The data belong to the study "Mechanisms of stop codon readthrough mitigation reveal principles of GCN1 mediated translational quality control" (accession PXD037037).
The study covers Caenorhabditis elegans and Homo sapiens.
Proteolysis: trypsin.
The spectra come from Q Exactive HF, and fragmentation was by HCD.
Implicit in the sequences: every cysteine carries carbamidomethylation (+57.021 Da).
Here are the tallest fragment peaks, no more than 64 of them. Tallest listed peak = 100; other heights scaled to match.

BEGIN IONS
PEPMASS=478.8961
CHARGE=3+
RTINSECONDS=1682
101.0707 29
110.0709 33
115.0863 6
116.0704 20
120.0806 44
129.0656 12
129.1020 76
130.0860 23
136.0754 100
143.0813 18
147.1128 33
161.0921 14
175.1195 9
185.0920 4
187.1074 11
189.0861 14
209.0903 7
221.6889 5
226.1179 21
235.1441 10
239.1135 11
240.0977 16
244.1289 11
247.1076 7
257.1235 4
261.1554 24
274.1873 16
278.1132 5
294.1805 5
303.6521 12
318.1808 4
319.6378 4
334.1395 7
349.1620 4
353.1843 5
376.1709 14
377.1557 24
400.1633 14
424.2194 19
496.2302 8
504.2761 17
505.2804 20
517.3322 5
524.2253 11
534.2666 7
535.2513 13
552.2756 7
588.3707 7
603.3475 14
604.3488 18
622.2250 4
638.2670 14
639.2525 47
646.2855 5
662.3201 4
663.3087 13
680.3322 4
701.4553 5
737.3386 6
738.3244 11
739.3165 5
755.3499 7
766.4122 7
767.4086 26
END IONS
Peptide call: QQHFDVQQYNK
Reliability: 99%
Other candidates: none in contention
Mods: none
Molecular formula: C63H91N19O20
Error: -1.6 ppm
Explained intensity: 64%
Protein: Calcium uniporter regulatory subunit MCUb, mitochondrial (MCUB, Q9NWR8)
Protein's organism: Homo sapiens
Order taken from the database: H3-V6
Marked peaks:
- 147.1128: y1
- 261.1554: y2
- 424.2194: y3
- 552.2756: y4
- 680.3322: y5
- 257.1235: b2
- 755.3499: b6
- 129.1020: y1-18
- 130.0860: y1-17
- 244.1289: y2-17
- 534.2666: y4-18
- 535.2513: y4-17
- 663.3087: y5-17
- 239.1135: b2-18
- 240.0977: b2-17
- 376.1709: b3-18
- 377.1557: b3-17
- 524.2253: b4-17
- 638.2670: b5-18
- 639.2525: b5-17
- 319.6378: b5-18^2
- 737.3386: b6-18
- 738.3244: b6-17
- 101.0707: a1
- 278.1132: int YN
- 400.1633: int HFD
- 110.0709: imm(H)
- 120.0806: imm(F)
- 136.0754: imm(Y)